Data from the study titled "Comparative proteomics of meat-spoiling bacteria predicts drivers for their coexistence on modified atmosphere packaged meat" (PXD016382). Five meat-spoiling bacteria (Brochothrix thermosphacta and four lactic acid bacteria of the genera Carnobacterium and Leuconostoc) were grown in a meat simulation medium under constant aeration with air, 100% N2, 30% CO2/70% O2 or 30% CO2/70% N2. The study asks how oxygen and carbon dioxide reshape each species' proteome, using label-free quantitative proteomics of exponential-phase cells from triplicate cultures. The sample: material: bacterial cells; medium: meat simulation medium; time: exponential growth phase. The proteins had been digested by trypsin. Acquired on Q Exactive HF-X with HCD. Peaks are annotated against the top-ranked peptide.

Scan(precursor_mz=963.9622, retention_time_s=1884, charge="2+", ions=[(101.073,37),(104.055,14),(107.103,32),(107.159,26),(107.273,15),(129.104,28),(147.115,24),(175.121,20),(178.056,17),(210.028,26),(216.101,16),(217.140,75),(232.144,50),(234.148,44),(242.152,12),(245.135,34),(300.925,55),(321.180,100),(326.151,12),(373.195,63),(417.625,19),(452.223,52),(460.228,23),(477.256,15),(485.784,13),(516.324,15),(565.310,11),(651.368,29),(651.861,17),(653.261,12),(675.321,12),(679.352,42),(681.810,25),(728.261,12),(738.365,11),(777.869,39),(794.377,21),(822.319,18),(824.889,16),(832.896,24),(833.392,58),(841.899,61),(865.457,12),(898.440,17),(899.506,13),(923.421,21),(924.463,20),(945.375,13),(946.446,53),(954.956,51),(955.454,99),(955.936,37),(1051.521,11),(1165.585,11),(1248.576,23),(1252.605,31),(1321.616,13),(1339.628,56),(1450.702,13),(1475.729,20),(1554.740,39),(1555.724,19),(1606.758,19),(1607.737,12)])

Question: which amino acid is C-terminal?
Lysine, symbol K.

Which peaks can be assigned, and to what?
y1 147.115; y2 234.148; y3 321.180; y4 452.223; y5 565.310; y6 679.352; y7 794.377; y8 923.421; y9 1051.521; y11 1252.605; y12 1339.628; y14(2+) 777.869; y15(2+) 841.899; y16(2+) 898.440; b2 245.135; b3 373.195; b4 460.228; b6 675.321; b11 1248.576; b12(2+) 681.810; y1-H2O 129.104; y12-H2O 1321.616; y15-H2O(2+) 832.896; a2 217.140; precursor-H2O(2+) 954.956; precursor-NH3(2+) 955.454; int(QS) 216.101; int(IQ) 242.152; immonium Q 101.073; immonium M 104.055

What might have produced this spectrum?
MIQSQSSNKEDNLMSSK, probability 99%

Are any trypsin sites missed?
Count: 1. Location: after K9.

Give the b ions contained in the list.
b2, b3, b4, b6, b11 and b12.

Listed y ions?
y1, y2, y3, y4, y5, y6, y7, y8, y9, y11, y12, y14, y15 and y16.